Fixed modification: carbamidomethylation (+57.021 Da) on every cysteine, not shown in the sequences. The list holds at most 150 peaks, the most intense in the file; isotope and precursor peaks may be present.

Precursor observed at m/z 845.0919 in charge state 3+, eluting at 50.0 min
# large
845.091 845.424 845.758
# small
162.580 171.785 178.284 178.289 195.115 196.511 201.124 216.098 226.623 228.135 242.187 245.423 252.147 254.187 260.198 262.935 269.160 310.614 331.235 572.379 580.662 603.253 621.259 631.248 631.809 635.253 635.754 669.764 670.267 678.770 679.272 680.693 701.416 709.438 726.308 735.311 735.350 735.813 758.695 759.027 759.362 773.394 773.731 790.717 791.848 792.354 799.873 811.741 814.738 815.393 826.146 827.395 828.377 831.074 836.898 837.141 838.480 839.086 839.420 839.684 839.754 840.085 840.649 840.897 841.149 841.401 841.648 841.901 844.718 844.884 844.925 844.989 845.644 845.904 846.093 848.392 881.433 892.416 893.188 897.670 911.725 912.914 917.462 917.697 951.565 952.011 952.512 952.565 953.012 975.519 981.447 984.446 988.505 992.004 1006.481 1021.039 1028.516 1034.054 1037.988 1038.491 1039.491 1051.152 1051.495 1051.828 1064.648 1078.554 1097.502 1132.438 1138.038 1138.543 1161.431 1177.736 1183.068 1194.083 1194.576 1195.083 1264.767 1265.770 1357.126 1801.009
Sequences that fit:
* TNYDHPSAMDHSLLLEHLQALK (prob. 99%)
Chemical formula: C111H173N31O35S
Mass error: +4.2 ppm
Matched intensity: 75%
Cleavages seen: 14 of 21
Taxon: Escherichia coli
Ion assignments: 845.424 -> p+++ 13C, 845.091 -> p+++, 845.758 -> p+++ 13C2, 952.011 -> y17++, 846.093 -> p+++ 13C3, 839.420 -> p-H2O+++ 13C, 952.512 -> y17++ 13C, 839.754 -> p-H2O+++ 13C2, 631.248 -> b5+, 839.086 -> p-H2O+++, 951.565 -> y8+, 669.764 -> b12-H2O++, 1132.438 -> b10+, 838.480 -> y7+, 1064.648 -> y9+, 953.012 -> y17++ 13C2, 216.098 -> b2+, 840.085 -> p-H2O+++ 13C3, 735.311 -> b13++, 635.253 -> b11++, 678.770 -> b12++, 1194.083 -> b21++, 735.813 -> b13++ 13C, 701.416 -> y12++, 1038.491 -> b18++ 13C, 709.438 -> y6+, 981.447 -> b17++, 1265.770 -> y11+ 13C, 679.272 -> b12++ 13C, 603.253 -> a5+, 1177.736 -> y10+, 726.308 -> b13-H2O++, 242.187 -> y2-H2O+, 1194.576 -> b21++ 13C, 952.565 -> y8+ 13C, 792.354 -> b14++ 13C, 791.848 -> b14++, 635.754 -> b11++ 13C, 1195.083 -> b21++ 13C2, 773.394 -> y20+++, 670.267 -> b12-H2O++ 13C, 1037.988 -> b18++, 1264.767 -> y11+, 331.235 -> y3+, 260.198 -> y2+, 848.392 -> b15++, 572.379 -> y5+, 912.914 -> b16++, 773.731 -> y20+++ 13C

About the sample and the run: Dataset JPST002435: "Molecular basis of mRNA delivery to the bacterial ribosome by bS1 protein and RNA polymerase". The material is from Escherichia coli. The protease used was trypsin. Instrument used: Orbitrap Fusion Lumos. Fragmentation used: HCD.